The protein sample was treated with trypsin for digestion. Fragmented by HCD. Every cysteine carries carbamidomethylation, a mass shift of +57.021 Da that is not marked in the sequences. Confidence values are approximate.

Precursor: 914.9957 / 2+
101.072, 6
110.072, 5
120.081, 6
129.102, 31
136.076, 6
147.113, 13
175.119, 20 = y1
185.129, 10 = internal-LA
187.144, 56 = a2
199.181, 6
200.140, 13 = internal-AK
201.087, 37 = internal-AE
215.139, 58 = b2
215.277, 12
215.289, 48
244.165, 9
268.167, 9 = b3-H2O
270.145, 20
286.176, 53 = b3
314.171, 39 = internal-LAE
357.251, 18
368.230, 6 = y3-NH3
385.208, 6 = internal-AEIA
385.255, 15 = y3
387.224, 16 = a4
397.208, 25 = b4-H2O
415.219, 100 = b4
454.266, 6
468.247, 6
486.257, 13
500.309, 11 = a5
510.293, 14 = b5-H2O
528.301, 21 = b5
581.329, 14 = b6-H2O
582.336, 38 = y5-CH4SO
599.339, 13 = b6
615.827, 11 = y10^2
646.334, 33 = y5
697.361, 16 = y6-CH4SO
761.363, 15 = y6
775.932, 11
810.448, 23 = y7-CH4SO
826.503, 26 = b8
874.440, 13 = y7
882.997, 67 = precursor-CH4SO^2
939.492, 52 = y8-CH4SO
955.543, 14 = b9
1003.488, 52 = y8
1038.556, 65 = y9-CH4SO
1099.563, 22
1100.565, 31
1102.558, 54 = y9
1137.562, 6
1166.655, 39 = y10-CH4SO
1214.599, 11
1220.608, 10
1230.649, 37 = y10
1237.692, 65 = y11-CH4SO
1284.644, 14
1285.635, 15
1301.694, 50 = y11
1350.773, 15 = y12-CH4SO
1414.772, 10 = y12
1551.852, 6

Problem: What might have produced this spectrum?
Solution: TLAEIAKVELDNM[Oxidation]PLR
Match probability: 99%
Other candidates: -